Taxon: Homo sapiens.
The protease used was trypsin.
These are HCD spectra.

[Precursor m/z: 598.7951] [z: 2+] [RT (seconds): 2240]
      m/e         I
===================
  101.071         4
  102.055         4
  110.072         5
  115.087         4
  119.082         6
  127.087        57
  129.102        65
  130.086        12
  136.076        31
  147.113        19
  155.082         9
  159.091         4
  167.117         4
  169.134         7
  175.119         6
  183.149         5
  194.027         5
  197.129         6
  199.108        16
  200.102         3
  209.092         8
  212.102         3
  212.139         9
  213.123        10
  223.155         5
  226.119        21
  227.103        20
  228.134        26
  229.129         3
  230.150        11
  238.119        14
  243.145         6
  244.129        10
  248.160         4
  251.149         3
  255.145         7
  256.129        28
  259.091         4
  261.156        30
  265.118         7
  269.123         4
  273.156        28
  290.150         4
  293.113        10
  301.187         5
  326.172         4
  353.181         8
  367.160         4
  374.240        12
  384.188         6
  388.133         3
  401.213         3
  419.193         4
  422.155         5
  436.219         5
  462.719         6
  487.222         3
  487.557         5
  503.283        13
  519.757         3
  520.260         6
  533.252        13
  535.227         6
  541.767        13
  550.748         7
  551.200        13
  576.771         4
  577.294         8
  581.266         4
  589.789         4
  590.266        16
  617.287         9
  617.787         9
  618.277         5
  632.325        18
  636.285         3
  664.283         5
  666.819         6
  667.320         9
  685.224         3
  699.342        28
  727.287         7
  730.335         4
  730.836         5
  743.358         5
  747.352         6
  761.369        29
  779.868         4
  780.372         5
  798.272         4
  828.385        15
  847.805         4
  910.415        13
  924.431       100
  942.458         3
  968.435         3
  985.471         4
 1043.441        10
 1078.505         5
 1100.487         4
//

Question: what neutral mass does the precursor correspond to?
1195.576 Da. Working: subtract the proton mass 1.00728 from the m/z, then multiply by 2.

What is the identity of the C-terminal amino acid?
Lysine (K)

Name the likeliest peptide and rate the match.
{"(carb)-TKYEEEINK": 0.99}

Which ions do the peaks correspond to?
Imm-E (102.055), y1-H2O+ (129.102), y1-NH3+ (130.086), Imm-Y (136.076), y1+ (147.113), y2-H2O+ (243.145), y2-NH3+ (244.129), b2-H2O+ (255.145), b2-NH3+ (256.129), y2+ (261.156), b2+ (273.156), y3+ (374.240), internal EEE (388.133), b3-NH3+ (419.193), internal YEE (422.155), b3+ (436.219), y7++ (462.719), y4+ (503.283), internal YEEE (551.200), parent-H2O++ (589.789), y5+ (632.325), y6-H2O+ (743.358), y6+ (761.369), y7+ (924.431)

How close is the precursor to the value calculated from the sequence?
The expected m/z is 598.7933, making the error +3.0 ppm.